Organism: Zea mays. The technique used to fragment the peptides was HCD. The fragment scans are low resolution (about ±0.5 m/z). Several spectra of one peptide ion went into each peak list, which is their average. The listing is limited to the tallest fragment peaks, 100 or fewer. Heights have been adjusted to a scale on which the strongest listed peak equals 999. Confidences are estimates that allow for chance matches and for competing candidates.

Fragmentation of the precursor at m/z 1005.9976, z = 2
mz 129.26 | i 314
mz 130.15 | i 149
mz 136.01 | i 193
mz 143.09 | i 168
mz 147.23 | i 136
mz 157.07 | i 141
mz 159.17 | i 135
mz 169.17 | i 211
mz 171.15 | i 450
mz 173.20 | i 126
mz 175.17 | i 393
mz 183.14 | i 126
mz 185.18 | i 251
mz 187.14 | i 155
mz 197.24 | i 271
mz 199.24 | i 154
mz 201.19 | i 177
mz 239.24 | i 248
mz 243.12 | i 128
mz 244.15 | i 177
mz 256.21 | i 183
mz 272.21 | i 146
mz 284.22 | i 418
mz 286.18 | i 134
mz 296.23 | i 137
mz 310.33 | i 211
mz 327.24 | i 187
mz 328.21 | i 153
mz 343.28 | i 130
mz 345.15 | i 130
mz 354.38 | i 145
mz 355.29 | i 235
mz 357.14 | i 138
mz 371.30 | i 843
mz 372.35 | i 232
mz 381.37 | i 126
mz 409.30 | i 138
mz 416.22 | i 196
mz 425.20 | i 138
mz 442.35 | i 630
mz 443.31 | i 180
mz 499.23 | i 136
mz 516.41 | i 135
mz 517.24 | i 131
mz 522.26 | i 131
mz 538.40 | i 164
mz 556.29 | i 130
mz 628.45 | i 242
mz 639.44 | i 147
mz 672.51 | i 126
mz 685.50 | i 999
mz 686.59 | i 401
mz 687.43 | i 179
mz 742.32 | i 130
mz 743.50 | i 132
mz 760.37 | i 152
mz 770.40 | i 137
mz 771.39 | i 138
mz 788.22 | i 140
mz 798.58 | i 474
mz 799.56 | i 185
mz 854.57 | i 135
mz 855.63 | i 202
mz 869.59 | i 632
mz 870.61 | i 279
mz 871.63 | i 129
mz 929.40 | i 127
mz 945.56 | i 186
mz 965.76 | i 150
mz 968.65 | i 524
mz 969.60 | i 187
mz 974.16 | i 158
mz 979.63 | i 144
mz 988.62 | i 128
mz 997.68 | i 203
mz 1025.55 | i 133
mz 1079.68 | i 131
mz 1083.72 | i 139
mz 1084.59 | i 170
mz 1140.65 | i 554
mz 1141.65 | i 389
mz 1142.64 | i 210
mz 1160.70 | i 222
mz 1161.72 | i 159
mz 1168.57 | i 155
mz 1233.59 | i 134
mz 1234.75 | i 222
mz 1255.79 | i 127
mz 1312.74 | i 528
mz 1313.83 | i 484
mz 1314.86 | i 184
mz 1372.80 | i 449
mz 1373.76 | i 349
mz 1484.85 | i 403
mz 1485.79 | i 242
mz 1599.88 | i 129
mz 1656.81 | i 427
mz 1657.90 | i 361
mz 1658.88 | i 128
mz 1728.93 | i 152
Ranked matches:
#1 VALAGDGDGDGDVALGWAPVR - confident
Modifications: none | Chemical formula: C87H135N25O30 | Monoisotopic mass: 2009.9807 Da | Intensity explained: 52% | Bond coverage: 17 of 20 | Residues the ladder does not order: V1-A2, G7-D8, P19-V20
Fragment annotation: y6 (685.50) | y3 (371.30) | y8 (869.59) | y4 (442.35) | y11 (1140.65) | y13 (1312.74) | y9 (968.65) | y13 13C (1313.83) | y7 (798.58) | b2 (171.15) | y17 (1656.81) | b3 (284.22) | y15 (1484.85) | y6 13C (686.59) | y1 (175.17) | y11 13C (1141.65) | y17 13C (1657.90) | y8 13C (870.61) | y15 13C (1485.79) | y5 (628.45) | b4 (355.29) | y3 13C (372.35) | y9 13C (969.60) | a4 (327.24) | y7 13C (799.56) | y2-H2O or a3 (256.21) | y4 13C (443.31) | a2 (143.09) | y10 (1083.72) | imm. W (159.17) | b12-H2O (1025.55) | a7 (556.29) | y16 (1599.88) | y12 (1255.79)